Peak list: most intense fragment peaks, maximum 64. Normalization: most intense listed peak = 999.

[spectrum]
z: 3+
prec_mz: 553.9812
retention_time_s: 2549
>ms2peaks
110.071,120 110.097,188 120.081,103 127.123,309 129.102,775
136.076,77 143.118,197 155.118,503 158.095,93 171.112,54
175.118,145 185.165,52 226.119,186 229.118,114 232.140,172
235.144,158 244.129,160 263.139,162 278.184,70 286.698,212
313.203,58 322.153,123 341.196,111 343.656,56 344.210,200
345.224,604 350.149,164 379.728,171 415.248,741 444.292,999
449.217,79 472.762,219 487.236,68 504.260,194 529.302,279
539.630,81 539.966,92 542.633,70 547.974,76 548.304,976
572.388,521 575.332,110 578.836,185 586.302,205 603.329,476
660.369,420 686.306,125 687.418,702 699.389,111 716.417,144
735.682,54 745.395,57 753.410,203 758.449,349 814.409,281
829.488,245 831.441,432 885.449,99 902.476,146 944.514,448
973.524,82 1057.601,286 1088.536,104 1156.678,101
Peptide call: (+26)-KWYVIDAADKVLGR (90%)
Calculated monoisotopic mass: 1658.9144 Da; Mass error: +4.4 ppm; Explained intensity: 86%; Measured neutral mass: 1658.922 Da; Stretches of unproven order: none
Marked peaks: a1 (127.123), imm(Y) (136.076), LG-CO internal (143.118), b1 (155.118), y1-NH3 (158.095), LG internal (171.112), y1 (175.118), ID internal (229.118), y2 (232.140), YV-CO internal (235.144), DK internal (244.129), YV internal (263.139), y5-NH3^2 (278.184), y5^2 (286.698), a2 (313.203), WY-CO internal (322.153), b2 (341.196), y6^2 (344.210), y3 (345.224), WY internal (350.149), y7^2 (379.728), y8^2 (415.248), y4 (444.292), WYV internal (449.217), y9^2 (472.762), b3-NH3 (487.236), b3 (504.260), y10^2 (529.302), prec-H2O^3 (547.974), prec-NH3^3 (548.304), y5 (572.388), a4 (575.332), y11^2 (578.836), b4-NH3 (586.302), b4 (603.329), y12^2 (660.369), y6 (687.418), b5-NH3 (699.389), b5 (716.417), y13^2 (753.410), y7 (758.449), b6-NH3 (814.409), y8 (829.488), b6 (831.441), b7-NH3 (885.449), b7 (902.476), y9 (944.514), y10 (1057.601), b9 (1088.536), y11 (1156.678)

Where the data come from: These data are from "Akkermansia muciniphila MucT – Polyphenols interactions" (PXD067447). This one is from Akkermansia muciniphila ATCC BAA-835. Proteins were subjected to digestion with trypsin. Instrument: Orbitrap Exploris 480; fragmentation: HCD.